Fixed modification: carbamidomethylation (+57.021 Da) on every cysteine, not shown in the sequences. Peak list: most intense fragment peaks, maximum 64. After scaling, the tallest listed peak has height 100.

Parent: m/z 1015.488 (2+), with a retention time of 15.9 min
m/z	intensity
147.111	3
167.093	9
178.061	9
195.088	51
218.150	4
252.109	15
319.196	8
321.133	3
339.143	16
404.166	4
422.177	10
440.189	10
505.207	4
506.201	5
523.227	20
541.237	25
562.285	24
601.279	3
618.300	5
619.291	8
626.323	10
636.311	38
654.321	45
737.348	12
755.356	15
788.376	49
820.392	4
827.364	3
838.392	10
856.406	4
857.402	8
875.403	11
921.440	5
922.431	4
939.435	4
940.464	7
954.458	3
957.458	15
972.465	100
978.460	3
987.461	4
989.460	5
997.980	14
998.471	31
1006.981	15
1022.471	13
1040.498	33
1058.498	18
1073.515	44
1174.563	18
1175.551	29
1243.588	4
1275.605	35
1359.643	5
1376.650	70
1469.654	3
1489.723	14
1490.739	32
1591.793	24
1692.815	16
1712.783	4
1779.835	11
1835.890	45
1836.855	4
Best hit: GHGSTTITTTTPSPEGGETAK - 0.99
Modifications: none | Chemical formula: C83H136N24O35 | Share of listed intensity explained: 76% | Cleavages seen: 16 of 20 | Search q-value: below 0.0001 | Species: Sordaria macrospora | Measured neutral mass: 2028.961 Da | Stretches of unproven order: G1-H2, P14-E15, G16-E18
Assignments:
147.111	3	y1
167.093	9	a2
178.061	9	n/a
195.088	51	b2
218.150	4	y2
252.109	15	b3
319.196	8	y3
321.133	3	b4-H2O
339.143	16	b4
404.166	4	n/a
422.177	10	b5-H2O
440.189	10	b5
505.207	4	n/a
506.201	5	n/a
523.227	20	b6-H2O
541.237	25	b6
562.285	24	y6
601.279	3	n/a
618.300	5	n/a
619.291	8	n/a
626.323	10	a7
636.311	38	b7-H2O
654.321	45	b7
737.348	12	b8-H2O
755.356	15	b8
788.376	49	y8
820.392	4	n/a
827.364	3	n/a
838.392	10	b9-H2O
856.406	4	b9
857.402	8	y9-H2O
875.403	11	y9
921.440	5	n/a
922.431	4	n/a
939.435	4	b10-H2O
940.464	7	n/a
954.458	3	y10-H2O
957.458	15	b10
972.465	100	y10
978.460	3	y20-NH3^2+
987.461	4	n/a
989.460	5	n/a
997.980	14	n/a
998.471	31	n/a
1006.981	15	parent-NH3^2+
1022.471	13	n/a
1040.498	33	b11-H2O
1058.498	18	b11
1073.515	44	y11
1174.563	18	y12
1175.551	29	n/a
1243.588	4	n/a
1275.605	35	y13
1359.643	5	y14-NH3
1376.650	70	y14
1469.654	3	n/a
1489.723	14	y15
1490.739	32	n/a
1591.793	24	n/a
1692.815	16	n/a
1712.783	4	n/a
1779.835	11	n/a
1835.890	45	y19
1836.855	4	n/a

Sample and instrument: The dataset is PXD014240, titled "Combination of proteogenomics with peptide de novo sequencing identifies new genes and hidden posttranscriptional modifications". The sample material stems from Sordaria macrospora. Sample details: strain: R19027 (wild type); genotype: wild type; genome: PRJNA391581; material: mycelium; time: 7 days; medium: BMM liquid medium; method: trypsin digestion, pH 8. Digestion of the proteins employed trypsin.